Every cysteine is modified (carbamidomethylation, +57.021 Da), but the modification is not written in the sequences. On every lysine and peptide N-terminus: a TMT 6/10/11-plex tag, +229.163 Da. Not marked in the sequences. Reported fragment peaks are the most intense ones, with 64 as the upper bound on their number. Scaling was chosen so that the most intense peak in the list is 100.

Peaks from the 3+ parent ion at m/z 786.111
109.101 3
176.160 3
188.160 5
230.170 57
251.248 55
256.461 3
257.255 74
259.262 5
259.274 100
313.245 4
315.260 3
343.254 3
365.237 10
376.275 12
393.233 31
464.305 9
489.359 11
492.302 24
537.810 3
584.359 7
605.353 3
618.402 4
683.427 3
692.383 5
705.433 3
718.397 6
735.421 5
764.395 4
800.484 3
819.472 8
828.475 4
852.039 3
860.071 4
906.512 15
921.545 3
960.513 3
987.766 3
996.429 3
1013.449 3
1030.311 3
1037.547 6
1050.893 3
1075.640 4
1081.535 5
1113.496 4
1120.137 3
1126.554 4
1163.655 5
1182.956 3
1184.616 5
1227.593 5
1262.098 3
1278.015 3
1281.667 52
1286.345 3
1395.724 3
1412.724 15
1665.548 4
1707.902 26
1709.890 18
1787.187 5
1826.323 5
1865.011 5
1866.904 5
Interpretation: YVPEKPFMSNSELK
Posterior probability: 99%
Alternatives: none close
Modifications: only the fixed ones | Elemental formula: C100[13C]12H177N20[15N]3O29S | Calculated mass: 2355.3117 Da | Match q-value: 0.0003 | Neutral mass: 2355.311 Da
Peak assignments:
tag ion 230.170
a1 365.237
y1 376.275
b1 393.233
a2 464.305
y2 489.359
b2 492.302
int. PEK 584.359
y3 618.402
int. VPEK 683.427
y4 705.433
b4 718.397
y5 819.472
int. PEKPF 828.475
y6 906.512
y7 1037.547
y8 1184.616
y9 1281.667
y12 1865.011

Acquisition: Biological source: Mytilus galloprovincialis. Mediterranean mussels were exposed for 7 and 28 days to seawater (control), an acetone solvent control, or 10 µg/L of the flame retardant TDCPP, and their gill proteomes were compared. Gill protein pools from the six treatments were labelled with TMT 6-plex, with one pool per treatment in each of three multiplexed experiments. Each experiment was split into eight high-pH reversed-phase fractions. Experimental condition: run type: fraction series; material: gills; mixed conditions: control, solvent control (acetone) and TDCPP 10 µg/L at 7 and 28 days; extract: high pH reversed-phase peptide fraction; fraction: fraction 6. The peptides result from digestion with trypsin. The mass spectrometer was LTQ Orbitrap Elite.